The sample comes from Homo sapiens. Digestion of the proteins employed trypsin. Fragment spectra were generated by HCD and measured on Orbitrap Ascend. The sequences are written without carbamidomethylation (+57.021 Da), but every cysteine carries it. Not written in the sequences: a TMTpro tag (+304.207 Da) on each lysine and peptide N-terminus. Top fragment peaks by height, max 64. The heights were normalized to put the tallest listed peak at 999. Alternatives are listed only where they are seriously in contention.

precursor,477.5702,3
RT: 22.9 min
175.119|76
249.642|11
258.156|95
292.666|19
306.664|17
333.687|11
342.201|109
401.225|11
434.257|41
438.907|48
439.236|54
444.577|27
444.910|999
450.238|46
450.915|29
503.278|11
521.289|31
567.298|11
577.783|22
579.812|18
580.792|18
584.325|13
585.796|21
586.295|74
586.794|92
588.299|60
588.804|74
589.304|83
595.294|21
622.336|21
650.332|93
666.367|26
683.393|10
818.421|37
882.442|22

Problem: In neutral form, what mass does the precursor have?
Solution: 1429.689 Da = 3 × (m/z − 1.00728).

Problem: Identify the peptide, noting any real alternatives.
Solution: ESEVS(ph)PSRR
Conf.: near certain

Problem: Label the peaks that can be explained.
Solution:
  444.910 prec-H3PO4 3+
  342.201 y6-H3PO4 2+
  258.156 y4 2+
  650.332 b3
  175.119 y1
  450.238 y8-H3PO4 2+
  434.257 b1
  818.421 b5-H3PO4
  521.289 b2
  622.336 a3
  292.666 y5-H3PO4 2+
  579.812 b8-H3PO4 2+
  584.325 y5-H3PO4
  503.278 b2-H2O
  249.642 y4-NH3 2+
  401.225 y3-NH3
  683.393 y6-H3PO4

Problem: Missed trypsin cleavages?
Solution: The missed-cleavage count is 1, with no cut after R8.

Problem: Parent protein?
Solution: Serologically defined colon cancer antigen 8 (SDCCAG8, Q86SQ7), residues 88 to 96.

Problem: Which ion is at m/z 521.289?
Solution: m/z 521.289: b2, the first 2 residues (ES), charge 1+.

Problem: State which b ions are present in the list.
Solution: b1, b2 and b3.